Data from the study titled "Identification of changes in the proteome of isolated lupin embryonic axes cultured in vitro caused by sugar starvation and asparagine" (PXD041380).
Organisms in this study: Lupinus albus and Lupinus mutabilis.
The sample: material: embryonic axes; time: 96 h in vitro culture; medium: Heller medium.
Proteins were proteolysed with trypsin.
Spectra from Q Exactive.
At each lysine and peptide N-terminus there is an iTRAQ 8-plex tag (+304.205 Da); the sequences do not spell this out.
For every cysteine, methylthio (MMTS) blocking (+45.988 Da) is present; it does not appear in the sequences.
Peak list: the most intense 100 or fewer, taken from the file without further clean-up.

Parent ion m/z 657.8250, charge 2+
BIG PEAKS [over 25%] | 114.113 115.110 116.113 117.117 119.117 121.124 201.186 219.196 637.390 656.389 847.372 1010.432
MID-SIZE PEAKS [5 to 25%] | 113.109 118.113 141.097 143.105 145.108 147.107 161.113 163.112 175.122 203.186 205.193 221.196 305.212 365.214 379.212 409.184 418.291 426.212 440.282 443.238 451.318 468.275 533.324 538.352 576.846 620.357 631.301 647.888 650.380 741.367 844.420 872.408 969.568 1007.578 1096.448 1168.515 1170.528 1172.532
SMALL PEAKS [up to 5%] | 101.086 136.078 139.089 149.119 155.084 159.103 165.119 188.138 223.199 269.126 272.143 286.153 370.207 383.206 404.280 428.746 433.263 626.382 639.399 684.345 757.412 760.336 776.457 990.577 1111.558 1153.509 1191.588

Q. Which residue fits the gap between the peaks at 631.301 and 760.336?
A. The step is 129.035; glutamate (E) has residue mass 129.043 and matches it.

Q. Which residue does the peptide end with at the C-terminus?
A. R, that is, arginine.

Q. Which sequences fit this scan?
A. YSEGMPGNR
Certainty: almost certain, 99%

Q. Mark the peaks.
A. y1 = 175.122 | y4 = 443.238 | y6 = 631.301 | y7 = 760.336 | y8 = 847.372 | b1 = 468.275 | b3 = 684.345 | b4 = 741.367 | b5 = 872.408 | y4-NH3 = 426.212 | a1 = 440.282 | a5 = 844.420 | internal PGN = 269.126 | Y immonium = 136.078 | whole tag = 305.212 | reporter = 113.109 | reporter = 114.113 | reporter = 115.110 | reporter = 116.113 | reporter = 117.117 | reporter = 118.113 | reporter = 119.117
Probably mixed in: LDSHVYGDHTSK [z=3] - y1 = 451.318 | b2 = 533.324 | y2 = 538.352 | b3 = 620.357 | y3 = 639.399 | b4 = 757.412 | y4 = 776.457 | b8 = 1191.588